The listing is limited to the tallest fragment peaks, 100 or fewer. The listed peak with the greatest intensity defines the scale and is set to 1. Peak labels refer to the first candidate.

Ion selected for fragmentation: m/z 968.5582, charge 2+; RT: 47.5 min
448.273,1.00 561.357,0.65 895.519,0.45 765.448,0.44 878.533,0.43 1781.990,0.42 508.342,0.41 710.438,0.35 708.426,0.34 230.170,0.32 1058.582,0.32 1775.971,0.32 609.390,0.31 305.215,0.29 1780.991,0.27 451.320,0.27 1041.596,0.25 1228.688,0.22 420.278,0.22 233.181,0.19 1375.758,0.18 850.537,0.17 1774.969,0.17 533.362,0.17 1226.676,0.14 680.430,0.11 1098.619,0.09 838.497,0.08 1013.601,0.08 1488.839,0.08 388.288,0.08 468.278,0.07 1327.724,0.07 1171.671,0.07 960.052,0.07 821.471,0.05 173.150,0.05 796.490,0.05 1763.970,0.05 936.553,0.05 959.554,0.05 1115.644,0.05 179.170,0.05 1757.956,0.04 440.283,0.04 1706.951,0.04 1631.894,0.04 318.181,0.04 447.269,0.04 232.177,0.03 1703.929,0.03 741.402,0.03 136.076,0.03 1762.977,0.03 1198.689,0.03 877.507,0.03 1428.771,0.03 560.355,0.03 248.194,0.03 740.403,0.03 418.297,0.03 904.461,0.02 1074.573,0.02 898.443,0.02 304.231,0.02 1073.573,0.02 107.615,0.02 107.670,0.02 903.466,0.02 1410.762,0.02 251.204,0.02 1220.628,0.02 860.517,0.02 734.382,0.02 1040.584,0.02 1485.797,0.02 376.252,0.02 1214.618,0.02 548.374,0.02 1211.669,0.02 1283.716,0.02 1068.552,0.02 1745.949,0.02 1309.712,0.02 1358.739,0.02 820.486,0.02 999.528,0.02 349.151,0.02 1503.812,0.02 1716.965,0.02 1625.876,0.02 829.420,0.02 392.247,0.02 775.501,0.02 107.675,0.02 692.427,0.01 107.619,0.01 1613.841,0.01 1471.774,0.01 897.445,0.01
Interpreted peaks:
136.076	Y immonium
305.215	whole tag
318.181	internal IFG
349.151	internal YGQ
420.278	a1
448.273	b1
451.320	y1
508.342	y2
533.362	a2
561.357	b2
609.390	y3
680.430	a3
692.427	y4-H2O
708.426	b3
710.438	y4
765.448	b4
820.486	y5-H2O
821.471	y5-NH3
838.497	y5
850.537	a5
860.517	b5-H2O
877.507	y6-H2O
878.533	b5
895.519	y6
959.554	precursor-H2O++
960.052	precursor-NH3++
1013.601	a6
1041.596	b6
1058.582	y7
1098.619	b7
1171.671	y8
1198.689	a8
1211.669	y9-NH3
1226.676	b8
1228.688	y9
1309.712	b9-H2O
1327.724	b9
1358.739	y10-NH3
1375.758	y10
1410.762	b10-H2O
1428.771	b10
1485.797	b11
1488.839	y11
Peptide candidates:
1. (tmtpro)-E(me)IFGLYGQTTGK(tmtpro) - 0.90
Mods: a TMTpro tag on the N-terminus, methylation on E1 and a TMTpro tag on K12
Formula: C77[13C]14H144N16[15N]4O25
Calculated mass: 1935.0963 Da
Error: +2.9 ppm
Matched intensity: 71%
Backbone bonds with an ion: 11 of 11
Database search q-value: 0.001
Protein match: Small COPII coat GTPase SAR1A (SAR1A, Q9NR31)
Residues: 149-160
Taxon: Homo sapiens
Precursor neutral mass: 1935.102 Da
Residues whose order the peaks leave open: none

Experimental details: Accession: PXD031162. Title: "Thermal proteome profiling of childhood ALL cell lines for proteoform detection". In terms of species, the sample is from Homo sapiens. Thermal proteome profiling of 20 childhood B cell precursor acute lymphoblastic leukemia cell lines was used to detect functional proteoform groups from peptide melting curves and to link proteoform thermal stability to drug sensitivity. Each TMTpro 16-plex set combines eight heating temperatures (41–63 °C) of two cell lines and was deeply fractionated by HiRIEF before LC-MS/MS. Conditions of this sample: material: cells; health: childhood B cell precursor acute lymphoblastic leukemia; extract: soluble protein after heat treatment; fraction: 56. Proteins were proteolysed with trypsin. Acquisition: HCD on Q Exactive HF.